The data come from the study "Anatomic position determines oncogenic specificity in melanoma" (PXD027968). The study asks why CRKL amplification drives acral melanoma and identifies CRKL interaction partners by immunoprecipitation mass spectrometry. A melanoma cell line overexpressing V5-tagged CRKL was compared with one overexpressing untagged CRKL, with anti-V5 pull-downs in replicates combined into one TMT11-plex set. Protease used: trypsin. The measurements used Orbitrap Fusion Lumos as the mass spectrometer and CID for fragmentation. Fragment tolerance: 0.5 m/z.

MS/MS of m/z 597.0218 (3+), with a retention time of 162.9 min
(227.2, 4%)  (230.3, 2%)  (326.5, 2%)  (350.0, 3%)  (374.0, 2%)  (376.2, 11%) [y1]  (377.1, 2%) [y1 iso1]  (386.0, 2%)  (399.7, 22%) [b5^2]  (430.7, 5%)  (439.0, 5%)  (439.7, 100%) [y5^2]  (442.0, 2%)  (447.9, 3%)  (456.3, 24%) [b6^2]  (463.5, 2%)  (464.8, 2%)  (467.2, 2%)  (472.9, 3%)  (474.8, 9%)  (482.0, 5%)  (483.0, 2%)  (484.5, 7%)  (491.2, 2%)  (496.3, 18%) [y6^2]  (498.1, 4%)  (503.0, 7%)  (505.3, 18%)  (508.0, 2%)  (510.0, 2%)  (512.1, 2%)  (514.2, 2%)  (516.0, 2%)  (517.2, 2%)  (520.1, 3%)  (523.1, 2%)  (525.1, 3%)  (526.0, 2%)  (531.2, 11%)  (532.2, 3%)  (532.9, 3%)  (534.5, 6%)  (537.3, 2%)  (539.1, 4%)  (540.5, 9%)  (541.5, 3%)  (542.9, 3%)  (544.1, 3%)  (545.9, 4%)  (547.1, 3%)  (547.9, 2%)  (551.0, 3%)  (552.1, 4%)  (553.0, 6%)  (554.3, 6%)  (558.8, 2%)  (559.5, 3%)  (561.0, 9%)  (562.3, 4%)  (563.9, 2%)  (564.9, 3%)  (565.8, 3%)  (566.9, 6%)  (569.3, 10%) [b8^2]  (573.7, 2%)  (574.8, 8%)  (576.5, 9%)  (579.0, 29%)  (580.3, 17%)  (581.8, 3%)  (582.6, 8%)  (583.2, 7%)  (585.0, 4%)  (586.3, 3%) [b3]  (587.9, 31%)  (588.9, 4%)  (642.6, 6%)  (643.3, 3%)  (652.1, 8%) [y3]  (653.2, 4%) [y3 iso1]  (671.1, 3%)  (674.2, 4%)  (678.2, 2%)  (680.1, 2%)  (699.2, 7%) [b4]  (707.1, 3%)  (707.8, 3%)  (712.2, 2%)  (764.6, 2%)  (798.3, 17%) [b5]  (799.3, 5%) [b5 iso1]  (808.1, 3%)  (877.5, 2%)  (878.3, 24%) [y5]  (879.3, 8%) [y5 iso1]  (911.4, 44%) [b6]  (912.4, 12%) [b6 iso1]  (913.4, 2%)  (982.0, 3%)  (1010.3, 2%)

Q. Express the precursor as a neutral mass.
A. Take the m/z, subtract 1.00728, multiply what remains by 3, and you get 1788.044 Da.

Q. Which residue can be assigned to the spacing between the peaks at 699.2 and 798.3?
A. Peak-to-peak difference 99.1; matches valine (V), residue mass 99.1.

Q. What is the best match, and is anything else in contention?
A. {"[+229.1629]-ELNIVLPEFEK[+229.1629]": "near certain"}

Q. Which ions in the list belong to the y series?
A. y1, y3, y5 and y6.

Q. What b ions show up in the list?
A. b3, b4, b5, b6 and b8.

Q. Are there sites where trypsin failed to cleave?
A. Missed cleavages: none.

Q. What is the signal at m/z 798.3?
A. m/z 798.3, ion b5, the first 5 residues (ELNIV), charge 1+.